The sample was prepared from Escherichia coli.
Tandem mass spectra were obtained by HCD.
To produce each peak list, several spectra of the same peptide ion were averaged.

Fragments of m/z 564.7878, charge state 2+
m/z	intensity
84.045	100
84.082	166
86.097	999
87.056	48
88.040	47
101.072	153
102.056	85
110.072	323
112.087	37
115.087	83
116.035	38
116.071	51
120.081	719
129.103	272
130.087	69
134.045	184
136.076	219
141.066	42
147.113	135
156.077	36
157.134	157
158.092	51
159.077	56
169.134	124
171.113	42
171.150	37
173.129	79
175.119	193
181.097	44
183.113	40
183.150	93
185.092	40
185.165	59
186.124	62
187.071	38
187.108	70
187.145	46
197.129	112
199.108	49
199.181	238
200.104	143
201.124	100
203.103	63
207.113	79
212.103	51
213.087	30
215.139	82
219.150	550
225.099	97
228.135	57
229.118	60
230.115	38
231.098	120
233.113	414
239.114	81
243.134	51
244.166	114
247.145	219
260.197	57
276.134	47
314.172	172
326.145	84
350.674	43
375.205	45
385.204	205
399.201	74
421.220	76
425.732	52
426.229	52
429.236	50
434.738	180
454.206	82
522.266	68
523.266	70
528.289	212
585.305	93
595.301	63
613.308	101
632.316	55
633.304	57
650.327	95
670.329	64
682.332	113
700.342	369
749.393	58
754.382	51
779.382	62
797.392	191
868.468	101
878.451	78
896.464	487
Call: VFQTHSPVVD, probability 99%
PTMs: none
Monoisotopic mass: 1127.5611 Da
Intensity explained: 43%
Species: Escherichia coli
Residues the ladder does not order: V1-F2, T4-H5
Fragment ions:
* 84.045 = Imm-Q-NH3
* 88.040 = Imm-D
* 101.072 = Imm-Q
* 110.072 = Imm-H
* 116.035 = y1-H2O
* 120.081 = Imm-F
* 134.045 = y1
* 219.150 = a2
* 233.113 = y2
* 247.145 = b2
* 314.172 = y3-H2O
* 326.145 = internal THS
* 350.674 = b6++
* 375.205 = b3
* 399.201 = b7++
* 421.220 = internal HSPV
* 429.236 = y4
* 454.206 = internal QTHS
* 595.301 = b5-H2O
* 613.308 = b5
* 682.332 = b6-H2O
* 700.342 = b6
* 779.382 = b7-H2O
* 797.392 = b7
* 868.468 = a8
* 878.451 = b8-H2O
* 896.464 = b8